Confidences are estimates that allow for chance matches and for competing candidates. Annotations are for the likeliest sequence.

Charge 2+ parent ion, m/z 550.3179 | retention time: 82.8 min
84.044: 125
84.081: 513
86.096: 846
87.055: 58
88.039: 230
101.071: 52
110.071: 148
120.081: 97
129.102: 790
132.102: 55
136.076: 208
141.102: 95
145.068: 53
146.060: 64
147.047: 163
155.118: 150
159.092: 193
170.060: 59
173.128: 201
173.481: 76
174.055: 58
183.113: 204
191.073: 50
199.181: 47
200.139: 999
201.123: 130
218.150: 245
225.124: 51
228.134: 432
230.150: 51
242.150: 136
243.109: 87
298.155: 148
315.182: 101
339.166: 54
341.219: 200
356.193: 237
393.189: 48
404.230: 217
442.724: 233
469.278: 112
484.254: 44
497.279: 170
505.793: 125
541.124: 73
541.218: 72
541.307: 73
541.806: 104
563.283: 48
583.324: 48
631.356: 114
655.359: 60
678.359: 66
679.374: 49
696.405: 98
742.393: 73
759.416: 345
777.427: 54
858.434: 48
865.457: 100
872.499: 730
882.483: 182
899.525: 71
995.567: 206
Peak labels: a2 200.139 | immonium L/I 86.096 | y7 872.499 | immonium K-NH3 84.081 | b2 228.134 | y6 759.416 | y2 218.150 | internal LQN 356.193 | y3 404.230 | b3 341.219 | immonium W 159.092 | b7 882.483 | b8-NH3 2+ 497.279 | internal LQ 242.150 | y2-NH3 201.123 | b8 2+ 505.793 | immonium Q-NH3 84.044 | y5 631.356 | b4 469.278 | precursor-NH3 2+ 541.806 | internal WK 315.182 | b7-NH3 865.457 | b6 696.405 | internal QN 243.109 | precursor-H2O 2+ 541.307 | y6-NH3 742.393 | a1 87.055 | immonium Q 101.071 | b6-NH3 679.374 | b5 583.324
Suggested sequence: NLLQNIWKA
Confidence: very high
Modified residues: none
Chemical formula: C51H82N14O13
Calculated monoisotopic mass: 1098.6186 Da
Precursor mass error: +2.4 ppm
Backbone bonds with an ion: 7 of 8
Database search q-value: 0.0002
Protein: Ubiquitin carboxyl-terminal hydrolase 38 (USP38, Q8NB14)
Protein's organism: Homo sapiens
Order not shown by the fragments: N1-L2

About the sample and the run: Material from Homo sapiens was analysed. Was there a digestion step? No, the peptides were measured without protease treatment. Fragmentation by HCD; spectra measured on Orbitrap Fusion.